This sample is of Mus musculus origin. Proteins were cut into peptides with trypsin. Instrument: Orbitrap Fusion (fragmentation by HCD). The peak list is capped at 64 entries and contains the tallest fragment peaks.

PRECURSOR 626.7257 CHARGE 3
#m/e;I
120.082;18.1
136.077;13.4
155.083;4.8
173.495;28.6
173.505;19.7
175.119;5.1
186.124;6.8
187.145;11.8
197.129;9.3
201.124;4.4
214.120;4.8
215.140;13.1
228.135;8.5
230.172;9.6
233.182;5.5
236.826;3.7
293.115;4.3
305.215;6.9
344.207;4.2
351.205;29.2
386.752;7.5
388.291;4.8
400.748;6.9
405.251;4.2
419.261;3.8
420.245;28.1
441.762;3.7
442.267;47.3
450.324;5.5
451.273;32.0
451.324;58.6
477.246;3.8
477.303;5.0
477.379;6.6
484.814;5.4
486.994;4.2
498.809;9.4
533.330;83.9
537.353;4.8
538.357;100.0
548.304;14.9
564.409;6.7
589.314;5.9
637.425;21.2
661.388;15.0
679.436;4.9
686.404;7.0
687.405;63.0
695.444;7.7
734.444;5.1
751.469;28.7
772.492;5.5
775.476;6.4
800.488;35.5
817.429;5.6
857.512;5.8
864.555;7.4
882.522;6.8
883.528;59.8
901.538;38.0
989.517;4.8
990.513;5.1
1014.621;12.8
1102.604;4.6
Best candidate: [TMTpro]-N[Deamidated]IPGITLLNVSK[TMTpro] [firm, 99%]
Elemental formula: C73[13C]14H150N16[15N]4O24
Monoisotopic mass: 1877.1483 Da
Precursor error: +3.7 ppm
Taxon: Mus musculus
Order not fixed by the main ion series: P3-G4
Ions assigned:
int(PG) 155.08
int(NV-28) 186.12
int(IT-28) 187.15
int(IT-18) 197.13
int(NV) 214.12
int(IT) 215.14
int(LN) 228.14
tag ion 305.22
b1 420.25
int(TLLN) 442.27
y1 451.32
b2 533.33
y2 538.36
y3 637.43
b4 687.41
y4-17 734.44
y4 751.47
a5 772.49
b5 800.49
y5 864.56
b6-18 883.53
b6 901.54
b7 1014.62